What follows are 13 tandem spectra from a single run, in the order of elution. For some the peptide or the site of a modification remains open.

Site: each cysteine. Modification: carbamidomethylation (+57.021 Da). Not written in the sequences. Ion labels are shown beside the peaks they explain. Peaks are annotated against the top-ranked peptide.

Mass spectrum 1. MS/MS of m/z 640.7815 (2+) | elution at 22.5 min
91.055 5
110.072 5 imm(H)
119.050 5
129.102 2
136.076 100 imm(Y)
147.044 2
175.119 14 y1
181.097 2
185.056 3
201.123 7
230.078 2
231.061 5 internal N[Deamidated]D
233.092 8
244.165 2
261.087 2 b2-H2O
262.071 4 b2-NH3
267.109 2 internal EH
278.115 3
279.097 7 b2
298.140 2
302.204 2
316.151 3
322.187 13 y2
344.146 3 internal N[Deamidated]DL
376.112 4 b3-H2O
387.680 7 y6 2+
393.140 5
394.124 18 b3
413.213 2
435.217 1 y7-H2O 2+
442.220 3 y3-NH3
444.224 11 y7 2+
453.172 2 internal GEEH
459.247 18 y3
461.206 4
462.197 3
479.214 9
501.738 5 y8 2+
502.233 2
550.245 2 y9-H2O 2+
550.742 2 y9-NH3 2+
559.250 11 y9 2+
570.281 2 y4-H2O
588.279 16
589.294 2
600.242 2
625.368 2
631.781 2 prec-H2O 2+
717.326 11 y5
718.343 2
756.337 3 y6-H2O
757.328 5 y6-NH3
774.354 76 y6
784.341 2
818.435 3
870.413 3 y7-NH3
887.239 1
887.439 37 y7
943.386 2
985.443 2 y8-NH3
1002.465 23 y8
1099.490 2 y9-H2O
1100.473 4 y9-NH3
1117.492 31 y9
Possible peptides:
1. YN[Deamidated]DLGEEHFR [high, 99%]
Molecular formula: C56H77N15O20 | Error: +1.2 ppm | Explained intensity: 81% | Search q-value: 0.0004 | Measured neutral mass: 1279.548 Da

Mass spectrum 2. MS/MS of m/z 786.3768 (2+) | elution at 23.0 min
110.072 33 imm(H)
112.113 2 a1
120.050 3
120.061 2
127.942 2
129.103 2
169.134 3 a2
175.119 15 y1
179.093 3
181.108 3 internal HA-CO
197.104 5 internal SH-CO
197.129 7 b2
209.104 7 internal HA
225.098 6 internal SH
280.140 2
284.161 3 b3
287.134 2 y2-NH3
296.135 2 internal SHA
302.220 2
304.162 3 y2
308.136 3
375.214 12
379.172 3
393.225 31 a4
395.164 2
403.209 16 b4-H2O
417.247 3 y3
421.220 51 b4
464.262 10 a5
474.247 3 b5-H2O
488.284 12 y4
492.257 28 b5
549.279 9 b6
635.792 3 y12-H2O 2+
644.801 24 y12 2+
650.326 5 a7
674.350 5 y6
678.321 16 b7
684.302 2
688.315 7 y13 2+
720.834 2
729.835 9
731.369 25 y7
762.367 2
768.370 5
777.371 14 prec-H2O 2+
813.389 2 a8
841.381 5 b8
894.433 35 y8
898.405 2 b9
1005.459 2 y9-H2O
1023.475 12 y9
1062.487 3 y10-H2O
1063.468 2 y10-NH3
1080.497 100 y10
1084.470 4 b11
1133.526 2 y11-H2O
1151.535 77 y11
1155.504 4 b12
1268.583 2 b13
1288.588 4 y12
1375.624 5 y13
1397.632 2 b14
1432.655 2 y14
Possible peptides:
1. [Delta:H(2)C(2)]-IGSHAGEYGGEALER [medium, 70%]
2. another sequence or form [very low, 30%]
Measured neutral mass: 1570.739 Da

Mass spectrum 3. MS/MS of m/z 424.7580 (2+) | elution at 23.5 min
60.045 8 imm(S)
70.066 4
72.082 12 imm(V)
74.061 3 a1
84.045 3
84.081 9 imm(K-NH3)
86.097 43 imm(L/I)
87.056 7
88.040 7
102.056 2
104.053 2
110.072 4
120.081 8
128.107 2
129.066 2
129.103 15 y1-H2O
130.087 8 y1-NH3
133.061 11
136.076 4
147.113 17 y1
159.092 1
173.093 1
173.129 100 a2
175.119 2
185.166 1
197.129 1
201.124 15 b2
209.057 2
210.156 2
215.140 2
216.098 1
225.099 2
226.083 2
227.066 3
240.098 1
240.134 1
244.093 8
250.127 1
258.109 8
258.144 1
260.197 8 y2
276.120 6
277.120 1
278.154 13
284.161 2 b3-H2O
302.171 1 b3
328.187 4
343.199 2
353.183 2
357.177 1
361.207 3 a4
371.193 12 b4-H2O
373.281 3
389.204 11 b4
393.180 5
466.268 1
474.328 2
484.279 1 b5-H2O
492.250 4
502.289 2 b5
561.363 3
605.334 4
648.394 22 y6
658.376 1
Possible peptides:
1. TVTSLSIK [fairly high, 85%]
2. another sequence or form [very low, 15%]
Molecular formula: C37H69N9O13 | Error: -0.0 ppm | Explained intensity: 66% | Measured neutral mass: 847.501 Da

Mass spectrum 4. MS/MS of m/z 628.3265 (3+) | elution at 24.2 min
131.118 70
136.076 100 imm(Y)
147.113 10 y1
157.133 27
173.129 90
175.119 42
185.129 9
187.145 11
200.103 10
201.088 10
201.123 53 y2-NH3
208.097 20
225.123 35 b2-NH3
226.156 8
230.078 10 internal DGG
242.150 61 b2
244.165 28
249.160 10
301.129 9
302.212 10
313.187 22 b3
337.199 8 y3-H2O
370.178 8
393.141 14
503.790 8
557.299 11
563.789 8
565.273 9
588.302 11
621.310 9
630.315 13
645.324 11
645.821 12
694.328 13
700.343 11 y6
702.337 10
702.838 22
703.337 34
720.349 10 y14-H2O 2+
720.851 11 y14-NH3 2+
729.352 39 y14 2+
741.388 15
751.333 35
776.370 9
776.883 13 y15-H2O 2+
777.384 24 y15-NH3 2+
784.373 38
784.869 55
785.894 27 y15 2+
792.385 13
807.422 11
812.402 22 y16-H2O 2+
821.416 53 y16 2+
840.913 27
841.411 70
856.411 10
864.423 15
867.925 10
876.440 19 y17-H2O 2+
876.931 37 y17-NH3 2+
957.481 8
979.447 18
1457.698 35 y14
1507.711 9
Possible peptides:
1. LQALKEDGGASLAE[Dehydrated]YHAK [very low, 10%]
2. LQALKED[Dehydrated]GGASLAEYHAK [very low, 10%]
3. LQALKEDGGAS[Dehydrated]LAEYHAK [very low, 5%]
4. another sequence or form [medium, 75%]
The peaks do not settle the modification site.
Measured neutral mass: 1881.958 Da

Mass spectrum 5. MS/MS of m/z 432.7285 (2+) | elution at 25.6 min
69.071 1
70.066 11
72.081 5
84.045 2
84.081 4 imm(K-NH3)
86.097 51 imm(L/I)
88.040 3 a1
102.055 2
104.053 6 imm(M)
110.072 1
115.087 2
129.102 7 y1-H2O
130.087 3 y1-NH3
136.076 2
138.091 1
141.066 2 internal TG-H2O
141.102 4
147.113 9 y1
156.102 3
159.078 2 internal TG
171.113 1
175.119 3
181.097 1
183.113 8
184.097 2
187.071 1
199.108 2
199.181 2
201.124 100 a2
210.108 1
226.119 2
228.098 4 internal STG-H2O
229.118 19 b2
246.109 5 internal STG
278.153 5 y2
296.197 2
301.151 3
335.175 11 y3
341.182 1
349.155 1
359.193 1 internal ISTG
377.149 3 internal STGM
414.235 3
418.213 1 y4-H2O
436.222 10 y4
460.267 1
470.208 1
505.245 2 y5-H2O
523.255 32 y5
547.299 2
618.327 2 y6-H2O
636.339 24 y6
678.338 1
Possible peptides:
1. DLISTGMK [high, 99%]
Molecular formula: C36H65N9O13S | Error: +0.2 ppm | Explained intensity: 81% | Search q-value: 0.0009 | Measured neutral mass: 863.442 Da

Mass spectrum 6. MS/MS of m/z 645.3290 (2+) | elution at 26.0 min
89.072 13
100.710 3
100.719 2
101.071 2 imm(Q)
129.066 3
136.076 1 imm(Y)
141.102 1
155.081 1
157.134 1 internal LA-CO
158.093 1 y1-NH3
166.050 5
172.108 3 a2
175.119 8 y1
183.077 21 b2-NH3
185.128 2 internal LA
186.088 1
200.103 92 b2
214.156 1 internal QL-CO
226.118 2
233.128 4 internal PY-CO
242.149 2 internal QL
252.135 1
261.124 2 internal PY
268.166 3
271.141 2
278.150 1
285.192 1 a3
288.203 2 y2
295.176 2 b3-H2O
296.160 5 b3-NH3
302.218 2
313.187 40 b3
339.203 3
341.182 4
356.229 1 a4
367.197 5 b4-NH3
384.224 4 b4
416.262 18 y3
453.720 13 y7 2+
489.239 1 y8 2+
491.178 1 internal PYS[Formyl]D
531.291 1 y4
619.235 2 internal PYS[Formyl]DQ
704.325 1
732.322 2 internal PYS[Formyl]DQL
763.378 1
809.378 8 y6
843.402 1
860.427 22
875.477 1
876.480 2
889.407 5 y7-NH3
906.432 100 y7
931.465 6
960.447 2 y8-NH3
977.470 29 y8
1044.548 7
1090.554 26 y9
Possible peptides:
1. AQLAPYS[Formyl]DQLR [fairly high, 85%]
2. another sequence or form [very low, 15%]
Molecular formula: C56H88N16O19 | Error: +1.8 ppm | Explained intensity: 82% | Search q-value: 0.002 | Measured neutral mass: 1288.643 Da

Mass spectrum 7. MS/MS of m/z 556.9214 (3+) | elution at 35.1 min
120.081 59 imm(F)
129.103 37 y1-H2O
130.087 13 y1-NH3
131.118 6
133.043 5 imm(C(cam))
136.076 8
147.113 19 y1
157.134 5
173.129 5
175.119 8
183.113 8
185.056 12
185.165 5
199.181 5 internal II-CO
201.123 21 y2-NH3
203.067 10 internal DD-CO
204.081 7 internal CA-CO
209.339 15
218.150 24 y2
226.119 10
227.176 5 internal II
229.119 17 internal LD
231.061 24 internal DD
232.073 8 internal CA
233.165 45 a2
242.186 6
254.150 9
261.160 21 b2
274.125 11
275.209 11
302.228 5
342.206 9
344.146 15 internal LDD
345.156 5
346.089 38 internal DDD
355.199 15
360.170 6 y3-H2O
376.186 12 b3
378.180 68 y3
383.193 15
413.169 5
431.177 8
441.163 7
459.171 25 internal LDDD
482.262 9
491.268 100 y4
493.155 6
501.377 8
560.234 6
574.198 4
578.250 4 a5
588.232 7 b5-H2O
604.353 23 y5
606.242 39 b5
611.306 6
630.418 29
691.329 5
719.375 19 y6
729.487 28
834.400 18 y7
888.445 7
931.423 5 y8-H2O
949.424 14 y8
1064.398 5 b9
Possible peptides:
1. FLDDDIDDDIICAK isolated at M+1 [high, 99%]
Molecular formula: C71H110N16O28S | Explained intensity: 71% | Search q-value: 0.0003 | Measured neutral mass: 1667.742 Da (M+1 peak)

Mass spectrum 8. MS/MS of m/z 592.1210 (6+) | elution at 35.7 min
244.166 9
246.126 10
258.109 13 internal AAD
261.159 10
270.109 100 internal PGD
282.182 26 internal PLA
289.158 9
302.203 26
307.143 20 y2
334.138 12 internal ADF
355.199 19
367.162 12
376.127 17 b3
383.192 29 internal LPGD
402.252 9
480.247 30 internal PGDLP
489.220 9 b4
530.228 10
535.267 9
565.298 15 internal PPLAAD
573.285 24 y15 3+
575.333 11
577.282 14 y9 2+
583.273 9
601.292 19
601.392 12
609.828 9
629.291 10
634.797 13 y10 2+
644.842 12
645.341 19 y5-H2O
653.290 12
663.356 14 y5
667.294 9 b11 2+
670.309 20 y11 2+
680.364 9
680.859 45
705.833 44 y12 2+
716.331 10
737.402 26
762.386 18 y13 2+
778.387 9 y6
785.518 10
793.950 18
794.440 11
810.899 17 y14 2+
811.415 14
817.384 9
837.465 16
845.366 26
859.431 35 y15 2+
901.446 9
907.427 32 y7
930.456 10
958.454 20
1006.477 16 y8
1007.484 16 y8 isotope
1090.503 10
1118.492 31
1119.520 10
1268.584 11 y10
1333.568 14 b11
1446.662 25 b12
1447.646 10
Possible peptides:
1. SQCLSEVERDELPGDLPPLAADFVEDKEVCK isolated at M+2 [high, 99%]
Molecular formula: C151H241N39O55S2 | Explained intensity: 55% | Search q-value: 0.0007 | Measured neutral mass: 3546.682 Da (M+2 peak)

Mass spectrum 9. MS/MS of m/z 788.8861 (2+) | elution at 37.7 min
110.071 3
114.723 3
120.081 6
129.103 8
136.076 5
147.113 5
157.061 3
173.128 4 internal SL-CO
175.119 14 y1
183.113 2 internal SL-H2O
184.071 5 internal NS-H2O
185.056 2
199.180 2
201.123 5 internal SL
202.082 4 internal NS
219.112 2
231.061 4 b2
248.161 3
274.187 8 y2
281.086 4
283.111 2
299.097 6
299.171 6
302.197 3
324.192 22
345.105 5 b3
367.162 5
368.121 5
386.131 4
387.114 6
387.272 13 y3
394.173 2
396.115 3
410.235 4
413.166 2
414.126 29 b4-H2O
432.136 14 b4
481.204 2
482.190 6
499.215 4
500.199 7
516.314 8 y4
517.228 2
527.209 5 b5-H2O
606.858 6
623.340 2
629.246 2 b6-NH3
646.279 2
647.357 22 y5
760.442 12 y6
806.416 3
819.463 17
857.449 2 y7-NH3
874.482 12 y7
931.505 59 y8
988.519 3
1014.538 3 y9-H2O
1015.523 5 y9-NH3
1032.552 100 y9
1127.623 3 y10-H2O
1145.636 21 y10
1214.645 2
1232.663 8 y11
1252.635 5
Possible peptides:
1. DS[Formyl]NSLTGNIMEIVR [low, 45%]
2. [Formyl]-DSNSLTGNIMEIVR [low, 40%]
The peaks do not settle the modification site.
Measured neutral mass: 1575.758 Da

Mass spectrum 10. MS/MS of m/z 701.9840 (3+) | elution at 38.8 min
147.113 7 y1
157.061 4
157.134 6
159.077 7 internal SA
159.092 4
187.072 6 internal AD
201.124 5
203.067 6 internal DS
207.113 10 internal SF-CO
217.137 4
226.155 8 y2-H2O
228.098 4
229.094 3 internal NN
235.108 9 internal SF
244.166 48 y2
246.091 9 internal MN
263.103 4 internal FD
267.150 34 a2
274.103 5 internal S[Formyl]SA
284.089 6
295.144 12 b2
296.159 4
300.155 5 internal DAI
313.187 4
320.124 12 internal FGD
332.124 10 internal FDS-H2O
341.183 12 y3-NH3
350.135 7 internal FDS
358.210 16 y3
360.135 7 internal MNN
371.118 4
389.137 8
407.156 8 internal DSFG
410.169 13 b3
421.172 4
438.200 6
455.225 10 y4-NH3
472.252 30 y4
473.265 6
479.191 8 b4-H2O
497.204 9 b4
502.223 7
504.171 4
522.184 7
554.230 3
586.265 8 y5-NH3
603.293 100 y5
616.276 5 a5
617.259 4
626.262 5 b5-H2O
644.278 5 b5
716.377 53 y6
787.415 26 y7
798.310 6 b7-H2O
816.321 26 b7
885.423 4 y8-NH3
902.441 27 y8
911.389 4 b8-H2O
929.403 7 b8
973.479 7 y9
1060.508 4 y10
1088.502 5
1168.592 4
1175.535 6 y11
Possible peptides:
1. FFDSFGDLS[Formyl]SADAIMNNPK [low, 50%]
2. FFDSFGDLSS[Formyl]ADAIMNNPK [low, 40%]
The peaks do not settle the modification site.
Measured neutral mass: 2102.930 Da

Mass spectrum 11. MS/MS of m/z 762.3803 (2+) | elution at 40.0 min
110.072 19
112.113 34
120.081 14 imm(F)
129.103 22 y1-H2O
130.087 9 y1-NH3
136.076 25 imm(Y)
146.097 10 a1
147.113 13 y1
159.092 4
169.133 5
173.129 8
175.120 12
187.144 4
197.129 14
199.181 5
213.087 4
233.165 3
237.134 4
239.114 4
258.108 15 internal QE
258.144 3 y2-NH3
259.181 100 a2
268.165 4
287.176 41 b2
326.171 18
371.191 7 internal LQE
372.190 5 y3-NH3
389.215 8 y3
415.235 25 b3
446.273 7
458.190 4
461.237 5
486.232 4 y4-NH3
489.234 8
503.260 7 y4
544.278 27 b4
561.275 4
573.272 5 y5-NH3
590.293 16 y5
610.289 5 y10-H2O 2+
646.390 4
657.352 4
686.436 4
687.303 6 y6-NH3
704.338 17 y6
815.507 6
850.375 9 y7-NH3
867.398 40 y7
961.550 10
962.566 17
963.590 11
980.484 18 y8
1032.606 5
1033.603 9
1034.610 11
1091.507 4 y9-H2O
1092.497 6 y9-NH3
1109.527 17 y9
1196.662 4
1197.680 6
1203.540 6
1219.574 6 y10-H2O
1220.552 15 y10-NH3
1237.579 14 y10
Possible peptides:
1. [Delta:H(2)C(2)]-FLQEIYNSNNQK [medium, 80%]
2. another sequence or form [very low, 20%]
Measured neutral mass: 1522.746 Da

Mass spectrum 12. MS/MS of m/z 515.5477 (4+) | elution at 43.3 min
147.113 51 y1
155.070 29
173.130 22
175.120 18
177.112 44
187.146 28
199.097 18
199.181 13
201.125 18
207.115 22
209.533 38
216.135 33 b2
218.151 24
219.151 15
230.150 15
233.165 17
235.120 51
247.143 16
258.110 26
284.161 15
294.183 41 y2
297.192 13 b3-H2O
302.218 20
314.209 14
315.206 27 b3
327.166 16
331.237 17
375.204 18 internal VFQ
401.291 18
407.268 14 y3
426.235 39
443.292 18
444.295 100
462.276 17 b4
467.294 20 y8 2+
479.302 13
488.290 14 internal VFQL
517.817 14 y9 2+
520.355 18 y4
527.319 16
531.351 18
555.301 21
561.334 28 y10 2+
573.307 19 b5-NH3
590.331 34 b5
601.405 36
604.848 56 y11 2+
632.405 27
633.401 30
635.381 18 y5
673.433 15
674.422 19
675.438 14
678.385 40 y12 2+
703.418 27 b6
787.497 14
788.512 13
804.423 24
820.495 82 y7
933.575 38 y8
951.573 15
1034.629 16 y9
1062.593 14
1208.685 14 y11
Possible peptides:
1. SKVFQLFSSTLGKDLLFK isolated at M+1 [high, 99%]
Molecular formula: C98H156N22O26 | Explained intensity: 40% | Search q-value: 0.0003 | Measured neutral mass: 2058.162 Da (M+1 peak)

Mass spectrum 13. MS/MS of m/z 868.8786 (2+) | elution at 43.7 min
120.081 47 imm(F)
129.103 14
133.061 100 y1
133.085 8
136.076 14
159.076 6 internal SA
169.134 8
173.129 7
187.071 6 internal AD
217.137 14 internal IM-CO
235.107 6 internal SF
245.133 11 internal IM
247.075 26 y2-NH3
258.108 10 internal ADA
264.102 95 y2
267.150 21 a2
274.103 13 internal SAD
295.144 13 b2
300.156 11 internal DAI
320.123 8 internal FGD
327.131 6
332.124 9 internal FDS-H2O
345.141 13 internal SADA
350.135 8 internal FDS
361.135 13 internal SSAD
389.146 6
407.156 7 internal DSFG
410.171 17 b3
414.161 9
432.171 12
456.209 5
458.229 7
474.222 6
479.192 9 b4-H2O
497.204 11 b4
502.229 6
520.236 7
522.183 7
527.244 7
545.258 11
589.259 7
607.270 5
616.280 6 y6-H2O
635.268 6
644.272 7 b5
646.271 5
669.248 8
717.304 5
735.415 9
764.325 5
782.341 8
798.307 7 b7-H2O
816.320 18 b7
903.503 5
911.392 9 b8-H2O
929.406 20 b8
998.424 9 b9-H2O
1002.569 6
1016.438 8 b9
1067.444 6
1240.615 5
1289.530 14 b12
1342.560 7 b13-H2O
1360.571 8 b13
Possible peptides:
1. FFDSFGDLSSADAIMN [high, 99%]
Molecular formula: C77H109N17O27S | Error: +1.6 ppm | Explained intensity: 73% | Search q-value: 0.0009 | Measured neutral mass: 1735.743 Da | Specificity: one end was not made by the enzyme

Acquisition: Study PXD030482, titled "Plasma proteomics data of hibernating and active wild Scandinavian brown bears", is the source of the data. Sample species: Ursus arctos arctos. Plasma proteomics of wild subadult Scandinavian brown bears sampled during hibernation (winter) and in the active state (summer). Paired winter and summer samples from the same bears allow identification of proteins linked to hibernation physiology. Conditions of this sample: material: blood plasma (EDTA); extract: 50K MWCO filter permeate. The digest was prepared with trypsin. The mass spectrometer used was Q Exactive HF, with HCD as the fragmentation method.